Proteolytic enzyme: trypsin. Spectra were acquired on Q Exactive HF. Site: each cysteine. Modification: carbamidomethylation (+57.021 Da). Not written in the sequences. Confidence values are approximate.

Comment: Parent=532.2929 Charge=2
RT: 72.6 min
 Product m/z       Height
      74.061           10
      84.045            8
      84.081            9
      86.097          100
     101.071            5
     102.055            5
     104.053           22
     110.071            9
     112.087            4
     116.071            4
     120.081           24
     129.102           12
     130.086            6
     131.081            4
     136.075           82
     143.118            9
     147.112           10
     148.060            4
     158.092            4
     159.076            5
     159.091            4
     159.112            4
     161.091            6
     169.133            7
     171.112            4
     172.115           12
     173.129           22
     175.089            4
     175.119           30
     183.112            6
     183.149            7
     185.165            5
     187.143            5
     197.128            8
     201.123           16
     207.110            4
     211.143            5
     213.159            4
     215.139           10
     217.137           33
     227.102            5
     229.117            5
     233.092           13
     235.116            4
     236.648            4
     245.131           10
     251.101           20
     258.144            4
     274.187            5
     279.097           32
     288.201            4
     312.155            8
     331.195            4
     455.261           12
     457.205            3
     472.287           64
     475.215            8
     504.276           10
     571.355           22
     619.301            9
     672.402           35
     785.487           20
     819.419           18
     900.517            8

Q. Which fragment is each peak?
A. {"imm L/I": 86.097, "imm Y": 136.075, "y4": 472.287, "y6": 672.402, "b2": 279.097, "y1": 175.119, "y5": 571.355, "internal-TV-CO": 173.129, "y7": 785.487, "a2": 251.101, "internal-TV": 201.123, "y4-NH3": 455.261, "internal-LT": 215.139, "imm T": 74.061, "y8": 900.517, "internal-VP": 197.128, "b4-H2O": 475.215, "internal-VP-CO": 169.133, "internal-PL-CO": 183.149, "internal-TV-H2O": 183.112, "internal-DL": 229.117, "internal-LT-CO": 187.143, "internal-PL": 211.143, "y1-NH3": 158.092, "y4++": 236.648, "imm R-NH3": 112.087}

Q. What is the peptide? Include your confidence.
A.
1. YDLTVPLSR | firm

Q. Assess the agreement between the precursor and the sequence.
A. Theory gives m/z 532.2928; the error is then +0.3 ppm.

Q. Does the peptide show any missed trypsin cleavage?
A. Missed sites: 0.

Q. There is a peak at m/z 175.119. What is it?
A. The signal at m/z 175.119 corresponds to y1, namely the last residue (R), charge 1+.

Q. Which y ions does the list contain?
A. y1, y4, y5, y6, y7 and y8.